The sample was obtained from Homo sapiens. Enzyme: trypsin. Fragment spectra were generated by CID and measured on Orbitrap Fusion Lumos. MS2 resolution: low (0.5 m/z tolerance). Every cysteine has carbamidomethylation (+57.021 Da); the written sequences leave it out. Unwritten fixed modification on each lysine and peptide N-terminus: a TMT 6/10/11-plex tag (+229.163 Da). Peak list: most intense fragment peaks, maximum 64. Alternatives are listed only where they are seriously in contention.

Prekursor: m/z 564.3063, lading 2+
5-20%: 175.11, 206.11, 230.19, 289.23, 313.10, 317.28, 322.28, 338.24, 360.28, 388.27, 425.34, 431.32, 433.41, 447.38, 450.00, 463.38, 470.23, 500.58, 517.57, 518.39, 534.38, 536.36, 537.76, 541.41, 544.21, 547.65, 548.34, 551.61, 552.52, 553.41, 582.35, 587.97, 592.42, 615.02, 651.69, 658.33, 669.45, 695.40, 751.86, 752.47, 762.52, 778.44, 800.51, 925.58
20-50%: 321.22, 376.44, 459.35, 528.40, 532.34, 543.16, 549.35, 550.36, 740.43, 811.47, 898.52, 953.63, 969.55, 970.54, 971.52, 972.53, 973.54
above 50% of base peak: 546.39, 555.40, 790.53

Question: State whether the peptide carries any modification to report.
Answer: No modification to report.

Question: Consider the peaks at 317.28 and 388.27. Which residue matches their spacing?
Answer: A residue mass of 71.04, that of alanine (A), matches the observed gap of 70.99.

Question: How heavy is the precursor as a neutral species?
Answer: By the relation M = (m/z − 1.00728) × 2, M is 1126.598 Da.

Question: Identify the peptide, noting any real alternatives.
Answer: SAASPFYR
Confidence: 99%
Lower-ranked matches: -

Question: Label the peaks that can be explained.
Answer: y1+ 175.11, a1+ 289.23, b1+ 317.28, y2-NH3+ 321.22, y2+ 338.24, a2+ 360.28, b2+ 388.27, a3+ 431.32, b3+ 459.35, b4-H2O+ 528.40, b4+ 546.39, precursor-H2O++ 555.40, y4+ 582.35, y5+ 669.45, y6+ 740.43, a6+ 762.52, b6+ 790.53, y7+ 811.47, a7+ 925.58, b7+ 953.63

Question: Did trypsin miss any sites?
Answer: None were missed.